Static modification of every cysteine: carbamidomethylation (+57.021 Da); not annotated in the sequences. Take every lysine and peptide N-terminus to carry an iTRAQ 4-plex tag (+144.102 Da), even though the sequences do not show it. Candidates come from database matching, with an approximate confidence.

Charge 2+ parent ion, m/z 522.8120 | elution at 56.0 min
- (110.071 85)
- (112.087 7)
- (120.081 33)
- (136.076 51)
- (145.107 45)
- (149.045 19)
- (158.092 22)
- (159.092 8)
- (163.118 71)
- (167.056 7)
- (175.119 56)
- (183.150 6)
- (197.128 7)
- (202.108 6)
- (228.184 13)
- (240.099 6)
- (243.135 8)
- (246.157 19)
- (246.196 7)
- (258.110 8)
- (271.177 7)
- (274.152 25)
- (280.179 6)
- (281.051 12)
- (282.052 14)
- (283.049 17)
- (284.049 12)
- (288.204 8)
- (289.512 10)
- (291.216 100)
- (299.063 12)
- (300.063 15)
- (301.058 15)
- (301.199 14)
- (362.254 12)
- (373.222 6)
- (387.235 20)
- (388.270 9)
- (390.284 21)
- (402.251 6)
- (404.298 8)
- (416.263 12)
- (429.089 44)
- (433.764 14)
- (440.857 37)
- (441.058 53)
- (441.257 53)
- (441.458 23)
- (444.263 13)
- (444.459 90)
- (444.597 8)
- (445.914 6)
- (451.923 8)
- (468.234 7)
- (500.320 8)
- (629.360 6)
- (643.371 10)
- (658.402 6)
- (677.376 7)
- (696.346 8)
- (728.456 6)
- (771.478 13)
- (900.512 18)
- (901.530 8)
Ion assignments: y1 = 175.119, y2 = 288.204, y3 = 416.263, y5 = 658.402, y6 = 771.478, b1 = 274.152, b2 = 387.235, b3 = 500.320, b4 = 629.360, y1-NH3 = 158.092, y2-NH3 = 271.177, a1 = 246.157, Imm-R-NH3 = 112.087, cleaved tag = 145.107
Peptide call: ELIEQLR
Assignment confidence: probable
Molecular formula: C43[13C]3H81N12[15N]O14 | Calculated mass: 1043.6097 Da | Precursor mass error: -0.2 ppm | Explained intensity: 20% | Bonds covered: 6 of 6

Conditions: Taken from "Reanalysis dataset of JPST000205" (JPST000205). The sample was taken from Homo sapiens. For digestion, trypsin was used. Measured on LTQ Orbitrap Velos.